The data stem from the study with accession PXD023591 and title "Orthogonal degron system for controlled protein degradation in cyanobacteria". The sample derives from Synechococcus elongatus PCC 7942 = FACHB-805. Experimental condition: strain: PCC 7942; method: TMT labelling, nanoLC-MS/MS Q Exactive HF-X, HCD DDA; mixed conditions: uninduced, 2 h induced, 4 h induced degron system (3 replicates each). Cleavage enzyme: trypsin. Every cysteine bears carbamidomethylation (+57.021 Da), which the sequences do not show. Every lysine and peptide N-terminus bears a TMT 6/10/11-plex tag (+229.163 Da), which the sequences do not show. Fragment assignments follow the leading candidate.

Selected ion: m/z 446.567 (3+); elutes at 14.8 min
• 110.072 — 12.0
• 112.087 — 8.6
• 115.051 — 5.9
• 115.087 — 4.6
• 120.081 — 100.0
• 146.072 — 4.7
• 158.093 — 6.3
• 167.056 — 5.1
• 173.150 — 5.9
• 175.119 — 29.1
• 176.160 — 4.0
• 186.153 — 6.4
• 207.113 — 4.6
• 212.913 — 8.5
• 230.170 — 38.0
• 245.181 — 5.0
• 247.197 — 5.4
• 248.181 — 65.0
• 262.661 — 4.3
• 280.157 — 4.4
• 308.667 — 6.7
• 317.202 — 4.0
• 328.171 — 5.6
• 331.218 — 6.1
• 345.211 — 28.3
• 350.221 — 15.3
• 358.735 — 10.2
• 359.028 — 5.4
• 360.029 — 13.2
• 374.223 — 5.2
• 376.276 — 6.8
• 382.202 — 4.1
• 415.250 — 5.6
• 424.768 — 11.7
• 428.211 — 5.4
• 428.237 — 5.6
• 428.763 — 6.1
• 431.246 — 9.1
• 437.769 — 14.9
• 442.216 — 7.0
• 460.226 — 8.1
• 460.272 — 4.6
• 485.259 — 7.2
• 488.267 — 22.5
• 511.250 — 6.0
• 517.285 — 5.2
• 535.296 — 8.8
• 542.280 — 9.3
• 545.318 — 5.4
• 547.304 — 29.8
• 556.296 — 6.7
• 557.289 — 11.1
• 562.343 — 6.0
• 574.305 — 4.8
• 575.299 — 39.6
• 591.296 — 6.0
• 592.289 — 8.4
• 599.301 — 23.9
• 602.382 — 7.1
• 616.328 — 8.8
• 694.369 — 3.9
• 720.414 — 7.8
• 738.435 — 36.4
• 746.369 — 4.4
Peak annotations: 175.12 y1 +R; 331.22 y2 +R; 280.16 y6++; 616.33 y7 +G; 308.67 y7++; 382.20 y8++ +F; 511.25 y12++; 317.20 b1 +S; 374.22 b2 +G; 431.25 b3 +G; 488.27 b4 +G; 575.30 b5 +S; 158.09 y1-NH3; 428.24 y4-NH3; 485.26 y5-NH3; 542.28 y6-NH3; 599.30 y7-NH3; 746.37 y8-NH3; 557.29 b5-H2O; 460.27 a4; 547.30 a5; 328.17 int GGGR; 112.09 R-NH3 immonium; 120.08 F immonium; 230.17 tag ion
What it could be:
1) SGGGSFGGGGGRR: high
Modifications: only the fixed ones
Intensity explained: 51%
Cleavages seen: 9 of 12
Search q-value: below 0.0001
Observed mass: 1336.679 Da
Order not shown by the fragments: none